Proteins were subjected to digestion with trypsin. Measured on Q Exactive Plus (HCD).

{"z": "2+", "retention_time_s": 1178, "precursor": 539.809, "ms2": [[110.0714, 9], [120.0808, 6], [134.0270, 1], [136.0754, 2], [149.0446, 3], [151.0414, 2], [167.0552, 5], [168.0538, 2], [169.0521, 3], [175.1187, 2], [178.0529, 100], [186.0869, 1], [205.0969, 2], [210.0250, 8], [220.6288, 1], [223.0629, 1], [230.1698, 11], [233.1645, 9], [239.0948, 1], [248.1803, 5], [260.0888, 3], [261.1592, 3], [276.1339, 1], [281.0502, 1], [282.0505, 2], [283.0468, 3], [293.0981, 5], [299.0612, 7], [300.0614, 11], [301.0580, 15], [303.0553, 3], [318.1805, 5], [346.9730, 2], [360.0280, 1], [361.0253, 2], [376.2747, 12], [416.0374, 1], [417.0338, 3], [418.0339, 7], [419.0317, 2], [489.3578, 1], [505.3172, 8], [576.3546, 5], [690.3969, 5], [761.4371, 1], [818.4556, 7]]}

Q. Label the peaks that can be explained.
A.
mz,ion
120.0808,imm(F)
230.1698,cleaved tag
233.1645,a2
261.1592,b2
276.1339,internal FGA
318.1805,b3
376.2747,y1
505.3172,y2
576.3546,y3
690.3969,y4
761.4371,y5
818.4556,y6

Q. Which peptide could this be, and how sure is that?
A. IFGANAEK(tmt) (high, 99%)

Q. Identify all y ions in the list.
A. y1, y2, y3, y4, y5 and y6.